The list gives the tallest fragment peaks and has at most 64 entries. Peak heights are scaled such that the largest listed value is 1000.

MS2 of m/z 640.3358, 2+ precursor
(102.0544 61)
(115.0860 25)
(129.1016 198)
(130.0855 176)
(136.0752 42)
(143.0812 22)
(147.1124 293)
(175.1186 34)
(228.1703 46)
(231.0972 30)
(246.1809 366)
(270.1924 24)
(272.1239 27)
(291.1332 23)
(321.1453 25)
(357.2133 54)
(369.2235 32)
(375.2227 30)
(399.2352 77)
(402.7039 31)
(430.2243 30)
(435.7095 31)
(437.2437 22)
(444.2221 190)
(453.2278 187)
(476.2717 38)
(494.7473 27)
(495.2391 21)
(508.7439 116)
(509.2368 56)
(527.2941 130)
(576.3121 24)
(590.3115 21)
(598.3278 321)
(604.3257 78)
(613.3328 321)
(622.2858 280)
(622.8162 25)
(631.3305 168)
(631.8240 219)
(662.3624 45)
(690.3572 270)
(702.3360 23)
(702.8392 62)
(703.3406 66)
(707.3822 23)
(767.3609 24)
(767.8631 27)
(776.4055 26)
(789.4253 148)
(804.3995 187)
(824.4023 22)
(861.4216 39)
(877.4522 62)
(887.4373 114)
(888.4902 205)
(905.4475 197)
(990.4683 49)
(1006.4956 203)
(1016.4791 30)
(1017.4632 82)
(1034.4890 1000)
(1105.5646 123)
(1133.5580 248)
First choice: RIEQYNTEVK (firm)
PTMs: none
Theoretical neutral mass: 1278.6568 Da
Mass error: +0.2 ppm
Share of listed intensity explained: 71%
Bonds covered: 8 of 9
Interpreted peaks: b8 at 1034.4890 | y2 at 246.1809 | y1 at 147.1124 | b5 at 690.3572 | b9 at 1133.5580 | precursor-NH3++ at 631.8240 | a8 at 1006.4956 | y1-H2O at 129.1016 | b7 at 905.4475 | b7-H2O++ at 444.2221 | b7++ at 453.2278 | b6 at 804.3995 | y1-NH3 at 130.0855 | precursor-H2O++ at 631.3305 | b4 at 527.2941 | a9 at 1105.5646 | b8-H2O++ at 508.7439 | b7-H2O at 887.4373 | b8-NH3 at 1017.4632 | b3 at 399.2352 | a7 at 877.4522 | Imm-E at 102.0544 | b8-NH3++ at 509.2368 | y3-H2O at 357.2133 | y2-H2O at 228.1703 | a5 at 662.3624 | Imm-Y at 136.0752 | y4 at 476.2717 | b6++ at 402.7039 | y3 at 375.2227 | b8-H2O at 1016.4791 | internal-TE at 231.0972 | a6 at 776.4055 | b2 at 270.1924 | y5 at 590.3115

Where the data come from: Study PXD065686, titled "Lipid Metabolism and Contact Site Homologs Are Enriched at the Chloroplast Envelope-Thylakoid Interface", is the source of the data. Species: Lathyrus oleraceus. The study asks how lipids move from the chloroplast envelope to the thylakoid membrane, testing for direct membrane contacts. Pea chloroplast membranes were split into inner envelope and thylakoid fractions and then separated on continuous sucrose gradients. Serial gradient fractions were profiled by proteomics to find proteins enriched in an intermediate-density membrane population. The sample: material: chloroplast membrane fraction; extract: sucrose gradient membrane fraction, in-gel tryptic digest. The peptides come from proteins digested with trypsin. The instrument in this experiment was Orbitrap Eclipse.